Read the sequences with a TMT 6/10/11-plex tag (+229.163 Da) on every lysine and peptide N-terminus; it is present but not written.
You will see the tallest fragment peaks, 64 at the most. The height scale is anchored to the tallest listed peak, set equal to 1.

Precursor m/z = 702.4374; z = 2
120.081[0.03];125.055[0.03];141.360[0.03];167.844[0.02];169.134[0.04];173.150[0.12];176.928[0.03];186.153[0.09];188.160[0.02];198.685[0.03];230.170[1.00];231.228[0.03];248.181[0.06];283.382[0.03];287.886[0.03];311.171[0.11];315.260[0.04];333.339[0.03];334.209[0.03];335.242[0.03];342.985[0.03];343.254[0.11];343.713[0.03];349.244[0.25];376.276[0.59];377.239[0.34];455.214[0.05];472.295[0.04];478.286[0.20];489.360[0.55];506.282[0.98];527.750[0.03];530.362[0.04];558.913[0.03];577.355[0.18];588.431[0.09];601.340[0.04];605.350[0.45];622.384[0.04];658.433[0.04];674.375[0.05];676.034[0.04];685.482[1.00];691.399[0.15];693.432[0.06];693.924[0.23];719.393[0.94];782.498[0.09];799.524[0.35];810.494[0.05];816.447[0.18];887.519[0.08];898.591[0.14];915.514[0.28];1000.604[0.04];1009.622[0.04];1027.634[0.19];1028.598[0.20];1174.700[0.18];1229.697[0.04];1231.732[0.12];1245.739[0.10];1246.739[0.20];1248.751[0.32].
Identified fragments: 120.081 imm F, 230.170 cleaved tag, 311.171 internal-VNP, 349.244 a1, 376.276 y1, 377.239 b1, 478.286 a2, 489.360 y2, 506.282 b2, 577.355 a3, 588.431 y3, 605.350 b3, 685.482 y4, 691.399 a4, 693.432 p-H2O^2+, 693.924 p-NH3^2+, 719.393 b4, 782.498 y5-NH3, 799.524 y5, 816.447 b5, 887.519 a6, 898.591 y6, 915.514 b6, 1000.604 a7, 1009.622 y7-H2O, 1027.634 y7, 1028.598 b7
Possible peptides:
1. FEVNPVLK: 99%
Chemical formula: C61[13C]8H112N12[15N]2O16 | Error: +0.9 ppm | Explained intensity: 80% | Cleavages seen: 7 of 7 | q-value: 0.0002 | Species: Canis lupus | Neutral mass: 1402.860 Da | Residues the ladder does not order: none

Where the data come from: The origin of the sample is Canis lupus familiaris. Experimental condition: strain: MDCK-II. Digestion: trypsin. Measured on Orbitrap Fusion Lumos.